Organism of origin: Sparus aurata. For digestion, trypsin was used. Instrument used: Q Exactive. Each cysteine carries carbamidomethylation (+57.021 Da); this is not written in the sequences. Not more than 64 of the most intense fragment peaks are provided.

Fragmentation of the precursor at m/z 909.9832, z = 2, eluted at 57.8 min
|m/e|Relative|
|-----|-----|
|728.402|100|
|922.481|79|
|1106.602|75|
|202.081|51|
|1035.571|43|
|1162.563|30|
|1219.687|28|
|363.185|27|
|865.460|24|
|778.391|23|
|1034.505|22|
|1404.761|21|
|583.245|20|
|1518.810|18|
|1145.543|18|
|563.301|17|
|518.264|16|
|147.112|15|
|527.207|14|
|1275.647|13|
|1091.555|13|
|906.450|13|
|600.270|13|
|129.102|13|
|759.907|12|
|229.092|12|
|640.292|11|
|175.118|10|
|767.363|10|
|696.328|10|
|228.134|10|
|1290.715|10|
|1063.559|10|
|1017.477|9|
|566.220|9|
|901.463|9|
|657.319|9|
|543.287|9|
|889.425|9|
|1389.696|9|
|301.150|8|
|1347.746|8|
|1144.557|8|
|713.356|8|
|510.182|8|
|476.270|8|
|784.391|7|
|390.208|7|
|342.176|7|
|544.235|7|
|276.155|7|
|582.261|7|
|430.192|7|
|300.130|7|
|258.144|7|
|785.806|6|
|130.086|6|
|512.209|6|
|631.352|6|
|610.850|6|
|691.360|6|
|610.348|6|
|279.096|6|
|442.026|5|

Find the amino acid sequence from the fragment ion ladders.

The neutral mass of the precursor (m/z 909.9832, 2+) is 1817.952 Da.

y series read C-terminus first; origin at water plus a proton (19.018):
y1 175.118: +156.100 = R
y 390.208: +215.090 = a gap, perhaps N + T, or Q + S
y 518.264: +128.056 = a gap, perhaps Q, or A + G
y 631.352: +113.088 = L/I
y 728.402: +97.050 = P
y 865.460: +137.058 = H
y 922.481: +57.021 = G
y 1035.571: +113.090 = L/I
y 1106.602: +71.031 = A
y 1219.687: +113.085 = L/I
y 1290.715: +71.028 = A
y 1347.746: +57.031 = G
y 1404.761: +57.015 = G
y 1518.810: +114.049 = N
Taking the last y ion from MH+ leaves 300.15 = a gap (residues unknown)

Stepping through the b ions from the N-terminus, beginning from a proton (1.007):
b2 202.081: +201.074 = a gap, perhaps N + S
b3 301.150: +99.069 = V
b 600.270: +299.120 = a gap (residues unknown)
b 713.356: +113.086 = L/I
b 784.391: +71.035 = A
b 1091.555: +307.164 = a gap (residues unknown)

These singly charged ions give only part of the sequence: {201.074}VNGGALALGHPL{128.056}{215.090}R. L is written for L/I.

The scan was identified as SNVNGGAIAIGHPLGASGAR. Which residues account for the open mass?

The gap of 201.074 is SN, calculated 201.075.
The gap of 128.056 is GA, calculated 128.059.
The gap of 215.090 is SGA, calculated 215.091.
Total: 1817.950 Da calculated, 1817.952 Da from the precursor.

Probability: 99%
Fragment annotation:
175.118 y1 +R
390.208 y4 +SGA
518.264 y6 +GA
631.352 y7 +L
728.402 y8 +P
865.460 y9 +H
922.481 y10 +G
1035.571 y11 +I
1106.602 y12 +A
1219.687 y13 +I
610.348 y13^2
1290.715 y14 +A
1347.746 y15 +G
1404.761 y16 +G
1518.810 y17 +N
759.907 y17^2
202.081 b2 +SN
301.150 b3 +V
600.270 b7
713.356 b8 +I
784.391 b9 +A
1091.555 b12 +IGH
512.209 b6-NH3
582.261 b7-H2O
583.245 b7-NH3
696.328 b8-NH3
767.363 b9-NH3
1063.559 a12
901.463 prec-NH3^2
229.092 internal NGG
300.130 internal NGGA
610.850 y13^2 13C
Further peaks fit a co-eluting peptide: SDLNNLQQQSQSLSEK, 2+, precursor 909.95. Ions: y1 147.112, y2 276.155, y3 363.185, b4 430.192, y4 476.270, b5 544.235, y5 563.301, b6 657.319, y6 691.360, y7 778.391, y8 906.450, y9 1034.505, y10 1162.563, y11 1275.647, y12 1389.696